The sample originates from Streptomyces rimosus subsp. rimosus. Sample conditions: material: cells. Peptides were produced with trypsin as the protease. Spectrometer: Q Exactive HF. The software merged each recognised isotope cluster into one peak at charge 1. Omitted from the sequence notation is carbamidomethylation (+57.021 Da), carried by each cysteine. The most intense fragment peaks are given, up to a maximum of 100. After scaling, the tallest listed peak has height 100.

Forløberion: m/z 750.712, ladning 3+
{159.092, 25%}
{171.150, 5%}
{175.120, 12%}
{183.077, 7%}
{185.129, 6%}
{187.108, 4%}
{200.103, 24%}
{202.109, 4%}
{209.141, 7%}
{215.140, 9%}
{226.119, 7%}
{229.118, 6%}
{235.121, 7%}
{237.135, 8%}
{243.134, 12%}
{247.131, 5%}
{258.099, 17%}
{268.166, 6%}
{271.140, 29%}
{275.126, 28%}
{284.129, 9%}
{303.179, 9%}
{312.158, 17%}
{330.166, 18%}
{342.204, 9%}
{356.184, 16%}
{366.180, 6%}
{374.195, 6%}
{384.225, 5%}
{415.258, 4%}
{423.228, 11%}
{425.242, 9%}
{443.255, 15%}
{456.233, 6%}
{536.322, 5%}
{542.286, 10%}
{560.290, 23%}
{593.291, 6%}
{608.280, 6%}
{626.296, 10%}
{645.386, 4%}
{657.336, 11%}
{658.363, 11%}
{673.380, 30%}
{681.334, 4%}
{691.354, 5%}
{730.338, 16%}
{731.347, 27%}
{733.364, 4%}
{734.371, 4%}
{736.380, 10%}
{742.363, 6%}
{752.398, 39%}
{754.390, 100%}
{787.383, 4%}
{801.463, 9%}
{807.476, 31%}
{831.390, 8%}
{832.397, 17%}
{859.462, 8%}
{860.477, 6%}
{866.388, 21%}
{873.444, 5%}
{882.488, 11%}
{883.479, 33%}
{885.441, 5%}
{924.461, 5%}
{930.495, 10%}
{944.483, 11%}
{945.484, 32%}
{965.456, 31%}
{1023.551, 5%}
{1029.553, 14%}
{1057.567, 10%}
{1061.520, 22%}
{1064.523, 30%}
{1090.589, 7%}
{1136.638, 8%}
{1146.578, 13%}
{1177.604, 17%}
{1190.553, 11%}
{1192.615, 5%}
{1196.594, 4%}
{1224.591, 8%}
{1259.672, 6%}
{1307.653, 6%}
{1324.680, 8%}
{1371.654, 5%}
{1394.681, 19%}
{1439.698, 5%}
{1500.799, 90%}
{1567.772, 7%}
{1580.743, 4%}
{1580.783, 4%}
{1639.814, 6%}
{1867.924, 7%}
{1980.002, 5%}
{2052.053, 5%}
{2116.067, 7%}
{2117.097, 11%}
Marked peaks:
| m/z | ion |
|---|---|
| 175.120 | y1 |
| 183.077 | b2-NH3 |
| 200.103 | b2 |
| 271.140 | b3 |
| 384.225 | b4 |
| 456.233 | y4 |
| 593.291 | y5 |
| 866.388 | y8 |
| 965.456 | y9 |
| 1064.523 | y10 |
| 1177.604 | y11 |
| 1307.653 | y12-NH3 |
| 1324.680 | y12 |
| 1439.698 | y13 |
| 1567.772 | y15 |
| 1980.002 | y19 |
Peptide: AQALVEAGADFLVVDSAHGHSR
Match probability: 0.99
Modified residues: none; Chemical formula: C97H152N30O32; Calculated monoisotopic mass: 2249.1189 Da; Share of listed intensity explained: 17%; Cleavages seen: 13 of 21; From protein: Inosine-5'-monophosphate dehydrogenase (guaB2, A0ABY3Z4R1); Protein's organism: Streptomyces rimosus; Observed mass: 2249.114 Da; Order not shown by the fragments: A1-Q2, V5-A7, G8-A9, D15-A17, G19-S21